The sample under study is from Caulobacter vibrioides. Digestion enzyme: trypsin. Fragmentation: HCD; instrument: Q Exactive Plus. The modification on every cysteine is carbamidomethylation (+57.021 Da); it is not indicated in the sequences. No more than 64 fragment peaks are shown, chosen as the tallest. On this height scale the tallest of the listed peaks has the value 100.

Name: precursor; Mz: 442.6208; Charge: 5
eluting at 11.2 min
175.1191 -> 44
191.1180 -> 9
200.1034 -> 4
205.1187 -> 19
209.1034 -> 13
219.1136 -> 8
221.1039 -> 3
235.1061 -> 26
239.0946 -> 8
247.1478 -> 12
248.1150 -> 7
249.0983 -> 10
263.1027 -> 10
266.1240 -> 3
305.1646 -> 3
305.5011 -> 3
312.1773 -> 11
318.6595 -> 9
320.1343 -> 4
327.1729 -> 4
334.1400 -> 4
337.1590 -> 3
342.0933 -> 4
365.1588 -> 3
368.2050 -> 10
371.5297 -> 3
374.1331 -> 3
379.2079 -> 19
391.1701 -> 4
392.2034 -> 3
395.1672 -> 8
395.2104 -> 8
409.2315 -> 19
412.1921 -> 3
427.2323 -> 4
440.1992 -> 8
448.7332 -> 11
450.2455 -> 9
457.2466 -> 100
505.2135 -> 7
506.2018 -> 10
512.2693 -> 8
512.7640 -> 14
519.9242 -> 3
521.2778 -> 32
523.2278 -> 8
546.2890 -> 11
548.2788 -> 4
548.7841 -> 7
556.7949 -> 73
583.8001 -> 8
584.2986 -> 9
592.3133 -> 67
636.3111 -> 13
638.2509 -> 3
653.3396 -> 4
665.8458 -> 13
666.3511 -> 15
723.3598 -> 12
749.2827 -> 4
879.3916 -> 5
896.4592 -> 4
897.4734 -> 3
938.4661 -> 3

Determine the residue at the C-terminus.
Arginine, written R.

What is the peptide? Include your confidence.
LQHAADQDFAAQPNRHPHR (confident)

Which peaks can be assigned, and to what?
y7++	457.2466
y9++	556.7949
y10++	592.3133
y1	175.1191
b5	521.2778
internal DF-CO	235.1061
y3	409.2315
b3	379.2079
y3++	205.1187
y11++ M+1	666.3511
y8-NH3++	512.7640
internal HA	209.1034
y11++	665.8458
b6	636.3111
y12++	723.3598
y2	312.1773
y7-NH3++	448.7332
y4	546.2890
internal DF	263.1027
internal PNR	368.2050
internal FA-CO	191.1180
b4	450.2455
y10-NH3++ M+1	584.2986
b6++	318.6595
b8++	440.1992
internal FA	219.1136
internal HAAD	395.1672
y10-NH3++	583.8001
y10+++	395.2104
b8	879.3916
internal AQ	200.1034
y7-NH3	896.4592
internal DFA	334.1400
y9-NH3++	548.2788
y9+++	371.5297
y7+++ M+1	305.5011
y3-NH3	392.2034
y7+++	305.1646
internal QHA	337.1590
internal QH	266.1240

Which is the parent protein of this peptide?
ABC transporter permease (CCNA_01587, A0A0H3C8G6), residues 53 to 71.

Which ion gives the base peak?
At m/z 457.2466: y7++, corresponding to the last 7 residues (PNRHPHR), charge 2+.